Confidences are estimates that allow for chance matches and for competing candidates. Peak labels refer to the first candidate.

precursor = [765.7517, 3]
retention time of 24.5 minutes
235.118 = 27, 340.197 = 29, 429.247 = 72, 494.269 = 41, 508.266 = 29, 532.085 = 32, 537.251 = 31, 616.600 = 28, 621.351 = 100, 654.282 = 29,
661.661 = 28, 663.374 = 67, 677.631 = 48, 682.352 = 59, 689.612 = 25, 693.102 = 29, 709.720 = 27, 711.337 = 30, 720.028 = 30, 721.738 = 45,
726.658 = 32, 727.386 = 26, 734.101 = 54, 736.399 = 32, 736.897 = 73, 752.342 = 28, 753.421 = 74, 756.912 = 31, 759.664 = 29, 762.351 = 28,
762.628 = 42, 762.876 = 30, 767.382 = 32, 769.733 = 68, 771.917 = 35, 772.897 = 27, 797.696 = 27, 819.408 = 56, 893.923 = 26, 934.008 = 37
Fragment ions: 429.25 y4, 753.42 y7, 682.35 b6, 819.41 b7, 508.27 b9^2, 621.35 b11^2, 736.40 b13^2, 771.92 b14^2, 934.01 b17^2, 663.37 b12-NH3^2, 727.39 b13-H2O^2, 340.20 internal NPK
Possible sequences:
- RVAPEEHPVLLTEAPLNPKAN (90%)
Mods: none; Chemical formula: C102H167N29O31; Mass error: -2.2 ppm; Explained intensity: 39%; Backbone bonds with an ion: 7 of 20; Measured neutral mass: 2294.233 Da

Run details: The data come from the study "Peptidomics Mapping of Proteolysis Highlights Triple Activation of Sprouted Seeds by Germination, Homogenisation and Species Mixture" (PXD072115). The study examines how germination, homogenisation of sprouts and co-incubation of homogenates from different species enhance proteolysis of seed proteins. Peptides released from chickpea, lentil, mung bean and broccoli were profiled in soaked seeds, sprouted seeds, and homogenised sprouts incubated alone or mixed with other species. Acquisition instrument: timsTOF Pro.